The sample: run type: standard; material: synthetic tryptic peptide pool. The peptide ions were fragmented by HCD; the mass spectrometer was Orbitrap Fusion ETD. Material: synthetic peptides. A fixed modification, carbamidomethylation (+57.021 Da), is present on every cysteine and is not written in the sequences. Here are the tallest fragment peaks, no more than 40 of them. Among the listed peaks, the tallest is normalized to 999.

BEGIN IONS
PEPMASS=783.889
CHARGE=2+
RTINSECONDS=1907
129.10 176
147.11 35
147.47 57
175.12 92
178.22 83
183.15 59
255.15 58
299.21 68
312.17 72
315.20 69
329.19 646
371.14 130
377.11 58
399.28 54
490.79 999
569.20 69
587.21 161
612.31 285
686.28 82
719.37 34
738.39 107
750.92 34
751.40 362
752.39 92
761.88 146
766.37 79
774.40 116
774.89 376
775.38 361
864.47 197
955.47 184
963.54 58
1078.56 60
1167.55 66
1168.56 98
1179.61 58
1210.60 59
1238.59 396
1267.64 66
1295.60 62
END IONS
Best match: [Gln->pyro-Glu]-QVCTDVIRGPEGPR (near certain)
Formula: C65H107N21O22S | Calculated monoisotopic mass: 1565.7620 Da | Bond coverage: 7 of 13 | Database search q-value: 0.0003 | Order taken from the database: Q1-C3, T4-D5, I7-R8, G9-E11
Fragment ions: 175.12: y1, 329.19: y3, 612.31: y6, 490.79: y9^2, 371.14: b3, 587.21: b5, 686.28: b6, 955.47: b8, 1238.59: b11, 1295.60: b12, 255.15: y2-NH3, 312.17: y3-NH3, 864.47: y8-NH3, 963.54: y9-NH3, 1078.56: y10-NH3, 1179.61: y11-NH3, 719.37: y13-H2O^2, 569.20: b5-H2O, 1210.60: a11, 377.11: int. CTD